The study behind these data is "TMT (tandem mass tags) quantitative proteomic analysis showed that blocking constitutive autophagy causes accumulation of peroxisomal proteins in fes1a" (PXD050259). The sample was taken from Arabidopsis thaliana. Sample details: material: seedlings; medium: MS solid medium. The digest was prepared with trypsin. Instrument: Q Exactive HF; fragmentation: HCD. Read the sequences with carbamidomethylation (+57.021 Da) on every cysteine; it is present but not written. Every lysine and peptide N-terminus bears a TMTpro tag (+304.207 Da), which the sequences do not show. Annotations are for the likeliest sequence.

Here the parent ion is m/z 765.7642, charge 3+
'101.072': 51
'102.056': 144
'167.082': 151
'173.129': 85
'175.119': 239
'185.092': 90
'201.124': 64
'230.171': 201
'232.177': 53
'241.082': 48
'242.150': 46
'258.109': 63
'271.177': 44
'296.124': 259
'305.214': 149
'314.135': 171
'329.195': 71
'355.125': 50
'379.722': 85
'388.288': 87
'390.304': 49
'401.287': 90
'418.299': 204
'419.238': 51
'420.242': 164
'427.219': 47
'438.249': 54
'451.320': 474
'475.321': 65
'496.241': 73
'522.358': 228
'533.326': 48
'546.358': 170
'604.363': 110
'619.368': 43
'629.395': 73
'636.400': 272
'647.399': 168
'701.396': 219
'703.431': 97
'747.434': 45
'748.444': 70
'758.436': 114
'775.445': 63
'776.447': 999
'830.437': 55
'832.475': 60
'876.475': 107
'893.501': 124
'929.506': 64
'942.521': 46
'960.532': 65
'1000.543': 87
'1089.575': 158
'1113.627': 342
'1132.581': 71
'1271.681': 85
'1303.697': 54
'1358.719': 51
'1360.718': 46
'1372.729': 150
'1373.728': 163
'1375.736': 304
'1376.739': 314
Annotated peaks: 101.072 imm(Q), 102.056 imm(E), 167.082 int. PS-H2O, 173.129 int. LS-CO, 185.092 int. PS, 201.124 int. LS, 242.150 int. IQ, 258.109 int. QE, 296.124 int. EPS-H2O, 305.214 cleaved tag, 314.135 int. EPS, 390.304 a1, 418.299 b1, 427.219 int. PSEL, 438.249 y5-H2O++, 451.320 y1, 475.321 b2, 522.358 y2, 546.358 b3, 619.368 y3-NH3, 629.395 b4-H2O, 636.400 y3, 647.399 b4, 747.434 y4-H2O, 758.436 b5-H2O, 776.447 b5, 876.475 y5-NH3, 893.501 y5, 942.521 b7-H2O, 960.532 b7, 1089.575 b8, 1271.681 b10-H2O
Leading candidate: IGATEPSELSIQENAK 99%
Chemical formula: C87[13C]14H169N21[15N]4O34
Theoretical neutral mass: 2294.2615 Da
Precursor mass error: +4.0 ppm
Protein match: Fructose-bisphosphate aldolase 5, cytosolic (FBA5, O65581)
Location: 149-164
Protein's organism: Arabidopsis thaliana
Measured neutral mass: 2294.271 Da
Order not fixed by the main ion series: P6-S7, L9-I11, Q12-E13